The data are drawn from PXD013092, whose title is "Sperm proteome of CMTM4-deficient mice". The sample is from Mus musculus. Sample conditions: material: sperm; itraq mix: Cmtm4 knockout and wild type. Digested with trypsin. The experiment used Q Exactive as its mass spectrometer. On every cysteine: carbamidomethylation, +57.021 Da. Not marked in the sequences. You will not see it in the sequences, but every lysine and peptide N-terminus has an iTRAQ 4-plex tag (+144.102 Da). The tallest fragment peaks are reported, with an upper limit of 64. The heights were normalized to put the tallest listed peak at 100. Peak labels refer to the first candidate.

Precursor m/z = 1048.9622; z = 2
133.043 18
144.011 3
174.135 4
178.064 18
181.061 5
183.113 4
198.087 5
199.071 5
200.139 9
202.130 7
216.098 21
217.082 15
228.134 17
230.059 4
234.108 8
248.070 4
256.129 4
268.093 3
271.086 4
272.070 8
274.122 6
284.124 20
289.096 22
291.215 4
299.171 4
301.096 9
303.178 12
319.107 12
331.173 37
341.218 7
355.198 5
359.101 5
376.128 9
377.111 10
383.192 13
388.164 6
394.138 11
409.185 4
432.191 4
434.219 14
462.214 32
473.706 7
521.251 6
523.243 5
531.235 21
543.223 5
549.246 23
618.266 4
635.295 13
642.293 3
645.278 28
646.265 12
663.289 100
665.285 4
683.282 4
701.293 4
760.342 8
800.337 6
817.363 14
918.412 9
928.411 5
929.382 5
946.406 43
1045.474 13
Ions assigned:
234.11 → y2
394.14 → y3
202.13 → b1
331.17 → b2
462.21 → b3
549.25 → b4
663.29 → b5
760.34 → b6
817.36 → b7
946.41 → b8
1045.47 → b9
216.10 → y2-18
217.08 → y2-17
376.13 → y3-18
377.11 → y3-17
531.24 → b4-18
645.28 → b5-18
646.27 → b5-17
800.34 → b7-17
929.38 → b8-17
174.14 → a1
303.18 → a2
434.22 → a3
521.25 → a4
635.30 → a5
918.41 → a8
200.14 → int(LN-28)
228.13 → int(LN)
230.06 → int(CS-18)
248.07 → int(CS)
274.12 → int(LC)
284.12 → int(PGE)
289.10 → int(CQ)
299.17 → int(ALN)
301.10 → int(CSA-18)
319.11 → int(CSA)
341.22 → int(LNL)
383.19 → int(PGEV)
388.16 → int(NLC)
432.19 → int(CSAL)
543.22 → int(PGEVC)
133.04 → immonium C(cam)
Putative IDs:
1) GEMSNPGEVCSALNLCQS, probability 0.99
PTMs: only the fixed ones | Mass error: +0.2 ppm | Explained intensity: 85% | Cleavages seen: 11 of 17 | Protein: Prosaposin (Psap, Q61207) | Protein positions: 123-140 | Species: Mus musculus | Precursor neutral mass: 2095.910 Da | Specificity: one end was not made by the enzyme | Stretches of unproven order: C10-L15, Q17-S18